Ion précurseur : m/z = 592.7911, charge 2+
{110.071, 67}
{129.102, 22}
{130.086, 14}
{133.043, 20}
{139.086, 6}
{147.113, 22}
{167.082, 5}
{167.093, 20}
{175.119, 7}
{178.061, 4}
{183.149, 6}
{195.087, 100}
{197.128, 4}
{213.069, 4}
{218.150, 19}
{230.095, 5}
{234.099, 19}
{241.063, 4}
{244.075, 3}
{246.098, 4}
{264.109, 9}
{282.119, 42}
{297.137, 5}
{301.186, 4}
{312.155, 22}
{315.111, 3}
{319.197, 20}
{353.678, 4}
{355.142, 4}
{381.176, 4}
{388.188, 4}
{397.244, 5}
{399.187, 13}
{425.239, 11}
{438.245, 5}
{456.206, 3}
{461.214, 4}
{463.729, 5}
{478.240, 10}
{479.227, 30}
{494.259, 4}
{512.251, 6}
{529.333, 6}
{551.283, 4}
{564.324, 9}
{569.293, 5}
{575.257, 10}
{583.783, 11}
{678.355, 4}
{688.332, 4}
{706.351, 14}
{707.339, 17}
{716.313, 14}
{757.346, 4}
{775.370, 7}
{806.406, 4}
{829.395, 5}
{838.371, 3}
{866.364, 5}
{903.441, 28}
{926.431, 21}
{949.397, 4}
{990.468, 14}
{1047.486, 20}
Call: HGSPVDIC[Carbamidomethyl]TAK
Probability correct: 99%
Competing matches: none
Formula: C49H81N15O17S
Calculated monoisotopic mass: 1183.5656 Da
Mass error: +1.8 ppm
Explained intensity: 66%
Cleavages seen: 9 of 10
Source protein: Antithrombin-III (SERPINC1, P01008)
Position in protein: 33-43
Neutral mass: 1183.568 Da
Annotated peaks:
- y1, 147.11
- y2, 218.15
- y3, 319.20
- y4, 479.23
- y6, 707.34
- y7, 806.41
- b2, 195.09
- b3, 282.12
- b5, 478.24
- b6^2, 297.14
- b7, 706.35
- b7^2, 353.68
- y1-18, 129.10
- y1-17, 130.09
- y3-18, 301.19
- y4-18, 461.21
- b3-18, 264.11
- b6-18, 575.26
- a2, 167.09
- a7, 678.36
- precursor-18^2, 583.78
- int(PV), 197.13
- int(PVD), 312.16
- int(SPVD), 399.19
- int(PVDI), 425.24
- H immonium, 110.07
- C(cam) immonium, 133.04

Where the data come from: This sample is of Homo sapiens origin. Sample details: clinical group: histologically normal; time: adult; material: ovary; extract: basic reversed-phase peptide fractionation; method: basic reversed-phase fractionation, LTQ Orbitrap Elite; fraction: 23. Fragmentation used: HCD.